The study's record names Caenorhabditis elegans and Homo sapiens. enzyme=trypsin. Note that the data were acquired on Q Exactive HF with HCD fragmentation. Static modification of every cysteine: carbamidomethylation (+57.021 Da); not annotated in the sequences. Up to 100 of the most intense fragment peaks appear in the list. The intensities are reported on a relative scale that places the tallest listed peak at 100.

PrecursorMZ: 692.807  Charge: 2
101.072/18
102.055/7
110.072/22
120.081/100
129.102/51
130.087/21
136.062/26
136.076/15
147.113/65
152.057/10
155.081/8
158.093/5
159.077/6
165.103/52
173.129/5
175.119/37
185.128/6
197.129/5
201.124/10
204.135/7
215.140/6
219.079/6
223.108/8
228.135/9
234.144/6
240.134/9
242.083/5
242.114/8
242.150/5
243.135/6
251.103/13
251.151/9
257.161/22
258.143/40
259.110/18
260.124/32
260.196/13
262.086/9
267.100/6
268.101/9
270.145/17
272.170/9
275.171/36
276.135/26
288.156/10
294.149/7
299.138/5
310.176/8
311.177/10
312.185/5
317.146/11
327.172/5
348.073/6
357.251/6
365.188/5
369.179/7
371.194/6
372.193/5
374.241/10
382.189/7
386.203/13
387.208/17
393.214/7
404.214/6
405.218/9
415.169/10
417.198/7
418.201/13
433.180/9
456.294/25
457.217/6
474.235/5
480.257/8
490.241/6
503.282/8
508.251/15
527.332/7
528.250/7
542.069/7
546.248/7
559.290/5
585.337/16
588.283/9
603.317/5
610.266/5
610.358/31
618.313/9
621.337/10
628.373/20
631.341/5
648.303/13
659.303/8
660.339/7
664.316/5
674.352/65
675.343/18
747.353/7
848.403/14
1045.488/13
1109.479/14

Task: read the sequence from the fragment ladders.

Neutral mass 1383.599 Da (precursor m/z 692.807, 2+).

Starting from water plus a proton (19.018), the y series reads from the C-terminus:
y1 147.113: +128.095 = K
y2 275.171: +128.058 = Q
y3 374.241: +99.070 = V
y4 503.282: +129.041 = E
y5 618.313: +115.031 = D
y6 747.353: +129.040 = E
y7 848.403: +101.050 = T
y9 1109.479: +261.076 = possibly C(+57.02) + T, or M(+15.99) + N
Subtracting the last y ion from MH+: 275.13 = possibly F + Q, or K + M(+15.99)

From these steps alone: [275.13 Da][261.076 Da]TEDEVQK.

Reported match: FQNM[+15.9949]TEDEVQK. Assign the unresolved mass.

- FQ: calculated 275.127, observed 275.13
- NM[+15.9949]: calculated 261.078, observed 261.076
Total: 1383.598 Da calculated, 1383.599 Da from the precursor.

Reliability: 99%
Matched peaks: 147.113 (y1); 275.171 (y2); 374.241 (y3); 503.282 (y4); 618.313 (y5); 747.353 (y6); 848.403 (y7); 1109.479 (y9); 276.135 (b2); 129.102 (y1-H2O); 130.087 (y1-NH3); 257.161 (y2-H2O); 258.143 (y2-NH3); 1045.488 (y9-CH4SO); 610.266 (y10-H2O++); 259.110 (b2-NH3); 101.072 (imm Q); 102.055 (imm E); 120.081 (imm F)